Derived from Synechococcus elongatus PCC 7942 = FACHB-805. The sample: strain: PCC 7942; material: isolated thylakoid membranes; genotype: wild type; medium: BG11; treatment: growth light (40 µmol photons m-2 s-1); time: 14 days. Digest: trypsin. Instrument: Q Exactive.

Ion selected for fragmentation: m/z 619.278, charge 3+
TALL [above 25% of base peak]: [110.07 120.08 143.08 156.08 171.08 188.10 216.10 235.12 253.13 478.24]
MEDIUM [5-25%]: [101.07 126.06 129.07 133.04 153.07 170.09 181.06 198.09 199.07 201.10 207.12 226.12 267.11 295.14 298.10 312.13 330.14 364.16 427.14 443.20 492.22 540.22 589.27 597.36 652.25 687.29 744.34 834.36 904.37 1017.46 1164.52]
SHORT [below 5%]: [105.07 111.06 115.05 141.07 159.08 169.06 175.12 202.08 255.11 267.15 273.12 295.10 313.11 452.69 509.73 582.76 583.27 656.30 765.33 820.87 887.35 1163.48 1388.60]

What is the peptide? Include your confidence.
1. NTGGSQFFIC(cam)HEPQPH - 99%

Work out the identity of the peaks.
253.13 y2+ | 156.08 y1+ | 235.12 y2-H2O+ | 110.07 imm H | 120.08 imm F | 188.10 a2+ | 216.10 b2+ | 478.24 y4+ | 101.07 imm Q | 198.09 b2-H2O+ | 298.10 C(cam)H internal | 427.14 C(cam)HE internal | 904.37 y7+ | 199.07 b2-NH3+ | 267.11 HE internal | 1017.46 y8+ | 133.04 imm C(cam) | 1164.52 y9+ | 312.13 b4-H2O+ | 589.27 y5-H2O+ | 364.16 y3-NH3+ | 744.34 y6+ | 330.14 b4+ | 295.14 FF internal | 226.12 PQ internal | 492.22 HEPQ internal | 540.22 IC(cam)HE internal | 255.11 b3-H2O+ | 267.15 FF-CO internal | 115.05 GG internal | 141.07 TG-H2O internal | 583.27 y9++ 13C | 656.30 y10++ | 582.76 y9++ | 273.12 b3+ | 887.35 y7-NH3+ | 202.08 GGS internal | 313.11 b4-NH3+ | 452.69 y7++ | 159.08 TG internal | 820.87 y14++

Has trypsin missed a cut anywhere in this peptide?
Zero.